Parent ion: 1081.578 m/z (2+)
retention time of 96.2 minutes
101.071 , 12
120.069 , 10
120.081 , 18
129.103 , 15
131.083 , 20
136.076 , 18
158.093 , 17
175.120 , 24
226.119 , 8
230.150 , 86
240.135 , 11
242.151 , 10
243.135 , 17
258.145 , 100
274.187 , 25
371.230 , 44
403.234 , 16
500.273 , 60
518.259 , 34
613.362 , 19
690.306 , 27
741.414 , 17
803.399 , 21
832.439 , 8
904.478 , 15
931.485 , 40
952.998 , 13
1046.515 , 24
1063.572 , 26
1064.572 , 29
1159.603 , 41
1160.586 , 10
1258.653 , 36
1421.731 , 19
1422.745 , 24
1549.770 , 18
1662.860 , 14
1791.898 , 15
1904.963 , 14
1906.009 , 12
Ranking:
1) [Carbamidomethyl]-TVLELQYVLDKLGDDEVR: 75%
Labelled peaks: 258.145 = b2, 230.150 = a2, 500.273 = b4, 371.230 = b3, 1159.603 = y10, 931.485 = y8, 1258.653 = y11, 518.259 = y4, 690.306 = y6, 274.187 = y2, 1046.515 = y9, 1422.745 = y12 M+1, 175.120 = y1, 803.399 = y7, 131.083 = a1, 613.362 = b5, 1421.731 = y12, 1549.770 = y13, 136.076 = imm. Y, 158.093 = y1-NH3, 243.135 = int LE, 741.414 = b6, 403.234 = y3, 904.478 = b7, 1791.898 = y15, 1662.860 = y14, 1904.963 = y16, 952.998 = y16(2+), 101.071 = imm. Q, 240.135 = b2-H2O, 242.151 = int LQ

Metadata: Organisms in this study: Escherichia coli and Homo sapiens. For digestion, trypsin was used. Fragmentation was carried out by HCD.